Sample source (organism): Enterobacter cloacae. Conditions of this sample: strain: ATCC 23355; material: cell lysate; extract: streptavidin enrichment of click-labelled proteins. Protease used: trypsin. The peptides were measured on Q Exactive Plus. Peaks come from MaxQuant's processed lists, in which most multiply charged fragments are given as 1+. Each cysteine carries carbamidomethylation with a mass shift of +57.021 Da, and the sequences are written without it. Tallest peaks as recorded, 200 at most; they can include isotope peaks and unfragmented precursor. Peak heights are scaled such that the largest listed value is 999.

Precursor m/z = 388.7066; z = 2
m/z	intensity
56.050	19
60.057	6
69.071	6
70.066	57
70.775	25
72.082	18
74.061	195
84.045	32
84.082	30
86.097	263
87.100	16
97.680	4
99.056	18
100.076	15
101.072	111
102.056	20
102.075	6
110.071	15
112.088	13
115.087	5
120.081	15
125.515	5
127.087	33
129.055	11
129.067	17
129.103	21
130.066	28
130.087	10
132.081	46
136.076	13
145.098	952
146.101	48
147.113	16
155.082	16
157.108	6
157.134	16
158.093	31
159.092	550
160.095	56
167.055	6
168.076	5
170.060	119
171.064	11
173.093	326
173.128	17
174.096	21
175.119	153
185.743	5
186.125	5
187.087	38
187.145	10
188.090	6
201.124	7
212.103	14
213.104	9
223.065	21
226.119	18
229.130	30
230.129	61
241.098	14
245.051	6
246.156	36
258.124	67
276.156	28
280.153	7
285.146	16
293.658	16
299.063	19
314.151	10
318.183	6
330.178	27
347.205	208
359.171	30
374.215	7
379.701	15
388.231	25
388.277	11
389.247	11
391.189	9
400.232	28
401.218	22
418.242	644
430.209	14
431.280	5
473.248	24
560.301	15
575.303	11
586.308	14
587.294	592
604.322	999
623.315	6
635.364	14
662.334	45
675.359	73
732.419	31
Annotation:
175.119 y1 +R
246.156 y2 +A
347.205 y3 +T
418.242 y4 +A
604.322 y5 +W
675.359 y6 +A
173.093 b2 +TA
359.171 b3 +W
430.209 b4 +A
157.108 y1-H2O
158.093 y1-NH3
229.130 y2-NH3
330.178 y3-NH3
400.232 y4-H2O
401.218 y4-NH3
586.308 y5-H2O
587.294 y5-NH3
293.658 y5-H2O²⁺
155.082 b2-H2O
74.061 a1
145.098 a2
379.701 p-H2O²⁺
230.129 int. AW-CO
258.124 int. AW
112.088 immonium R-NH3
159.092 immonium W
146.101 a2 13C
160.095 immonium W 13C
174.096 b2 13C
ID: TAWATAR (confident, 99%)
Precursor error: +1.2 ppm; Explained intensity: 78%; Bonds covered: 6 of 6; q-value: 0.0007; Precursor neutral mass: 775.399 Da